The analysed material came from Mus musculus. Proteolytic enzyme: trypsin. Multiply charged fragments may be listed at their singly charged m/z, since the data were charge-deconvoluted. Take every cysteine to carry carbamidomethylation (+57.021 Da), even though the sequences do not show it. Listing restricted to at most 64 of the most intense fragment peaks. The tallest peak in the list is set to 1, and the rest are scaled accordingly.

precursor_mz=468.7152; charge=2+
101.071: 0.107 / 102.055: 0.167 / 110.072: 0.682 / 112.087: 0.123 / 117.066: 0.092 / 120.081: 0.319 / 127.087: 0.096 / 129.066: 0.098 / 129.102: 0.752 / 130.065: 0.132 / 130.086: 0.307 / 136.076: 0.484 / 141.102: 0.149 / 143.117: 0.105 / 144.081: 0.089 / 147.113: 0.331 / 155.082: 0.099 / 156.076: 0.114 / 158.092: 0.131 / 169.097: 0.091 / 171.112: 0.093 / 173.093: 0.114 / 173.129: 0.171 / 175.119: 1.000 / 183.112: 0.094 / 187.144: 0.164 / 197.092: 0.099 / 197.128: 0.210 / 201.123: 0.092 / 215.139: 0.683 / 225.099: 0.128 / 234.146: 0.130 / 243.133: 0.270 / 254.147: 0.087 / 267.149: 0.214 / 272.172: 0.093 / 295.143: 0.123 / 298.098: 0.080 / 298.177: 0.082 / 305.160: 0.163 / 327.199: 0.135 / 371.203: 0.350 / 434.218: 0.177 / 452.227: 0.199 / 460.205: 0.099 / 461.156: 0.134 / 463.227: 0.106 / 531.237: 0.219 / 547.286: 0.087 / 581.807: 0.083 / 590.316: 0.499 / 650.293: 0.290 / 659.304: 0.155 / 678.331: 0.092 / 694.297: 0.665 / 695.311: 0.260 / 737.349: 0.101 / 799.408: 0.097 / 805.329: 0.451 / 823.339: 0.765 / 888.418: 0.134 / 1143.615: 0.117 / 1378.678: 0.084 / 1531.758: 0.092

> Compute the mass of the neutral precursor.
A neutral mass of 935.416 Da follows from (m/z − 1.00728) × 2.

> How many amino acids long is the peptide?
The peptide has 7 residues.

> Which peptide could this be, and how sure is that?
IEYCHSK
Posterior probability: 99%

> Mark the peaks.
{"102.055": "Imm-E", "110.072": "Imm-H", "129.102": "y1-18", "130.086": "y1-17", "136.076": "Imm-Y", "147.113": "y1", "215.139": "a2", "234.146": "y2", "243.133": "b2", "371.203": "y3", "460.205": "p-17(2+)", "461.156": "int(YCH)", "531.237": "y4", "694.297": "y5", "805.329": "y6-18", "823.339": "y6"}

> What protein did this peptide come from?
Aldo-keto reductase family 1 member B1 (Akr1b1, P45376), residues 197 to 203.

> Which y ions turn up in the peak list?
y1, y2, y3, y4, y5 and y6.